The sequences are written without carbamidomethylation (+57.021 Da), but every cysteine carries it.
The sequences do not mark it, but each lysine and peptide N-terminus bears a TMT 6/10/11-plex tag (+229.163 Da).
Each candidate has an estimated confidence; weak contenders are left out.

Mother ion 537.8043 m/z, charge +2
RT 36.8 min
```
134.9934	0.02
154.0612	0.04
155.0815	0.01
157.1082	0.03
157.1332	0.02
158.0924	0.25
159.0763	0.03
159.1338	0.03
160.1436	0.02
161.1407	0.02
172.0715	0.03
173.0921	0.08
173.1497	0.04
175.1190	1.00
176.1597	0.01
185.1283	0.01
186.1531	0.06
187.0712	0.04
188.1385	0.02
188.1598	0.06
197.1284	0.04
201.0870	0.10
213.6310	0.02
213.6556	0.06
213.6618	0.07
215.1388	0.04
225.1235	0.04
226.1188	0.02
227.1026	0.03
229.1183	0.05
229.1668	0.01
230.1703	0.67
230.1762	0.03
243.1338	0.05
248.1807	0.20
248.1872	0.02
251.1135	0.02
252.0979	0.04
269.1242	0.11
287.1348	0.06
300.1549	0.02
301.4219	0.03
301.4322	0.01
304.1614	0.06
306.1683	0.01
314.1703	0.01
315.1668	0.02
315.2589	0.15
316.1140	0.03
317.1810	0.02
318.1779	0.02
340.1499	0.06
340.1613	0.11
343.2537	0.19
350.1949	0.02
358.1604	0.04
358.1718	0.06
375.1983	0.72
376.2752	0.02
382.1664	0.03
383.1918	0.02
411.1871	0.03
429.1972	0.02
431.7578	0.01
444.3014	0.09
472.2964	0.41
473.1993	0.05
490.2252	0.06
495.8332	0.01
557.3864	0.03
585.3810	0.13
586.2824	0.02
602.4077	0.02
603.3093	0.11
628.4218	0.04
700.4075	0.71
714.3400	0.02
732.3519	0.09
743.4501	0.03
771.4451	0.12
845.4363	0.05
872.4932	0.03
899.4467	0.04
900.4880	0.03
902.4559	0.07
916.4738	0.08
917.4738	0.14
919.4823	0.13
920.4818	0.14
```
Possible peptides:
1. LELDAER 99%
PTMs: only the fixed ones; Chemical formula: C43[13C]4H80N11[15N]O16; Precursor mass error: +1.9 ppm; Bonds covered: 6 of 6; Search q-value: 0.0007; Taxon: Mus musculus; Observed mass: 1073.594 Da; Order taken from the database: none
Ion assignments: 175.1190 [y1] | 304.1614 [y2] | 375.1983 [y3] | 490.2252 [y4] | 603.3093 [y5] | 732.3519 [y6] | 343.2537 [b1] | 472.2964 [b2] | 585.3810 [b3] | 700.4075 [b4] | 771.4451 [b5] | 900.4880 [b6] | 157.1082 [y1-H2O] | 158.0924 [y1-NH3] | 287.1348 [y2-NH3] | 358.1718 [y3-NH3] | 473.1993 [y4-NH3] | 586.2824 [y5-NH3] | 714.3400 [y6-H2O] | 315.2589 [a1] | 444.3014 [a2] | 557.3864 [a3] | 743.4501 [a5] | 872.4932 [a6] | 159.0763 [int DA-CO] | 173.0921 [int AE-CO] | 187.0712 [int DA] | 201.0870 [int AE] | 215.1388 [int EL-CO] | 225.1235 [int EL-H2O] | 229.1183 [int LD] | 243.1338 [int EL] | 300.1549 [int LDA] | 316.1140 [int DAE] | 340.1499 [int ELD-H2O] | 358.1604 [int ELD] | 429.1972 [int ELDA] | 230.1703 [intact tag]

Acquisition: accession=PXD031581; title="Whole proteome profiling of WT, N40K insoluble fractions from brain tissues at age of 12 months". Sample species: Mus musculus. The sample: run type: fraction series; material: hippocampus; time: 12 months of age; extract: RIPA-insoluble fraction (8 M urea, 2% SDS); tmt mix: wild type and N40K transgenic; fraction: 29. The protease used was trypsin. MS instrument: Q Exactive HF | fragmentation: HCD.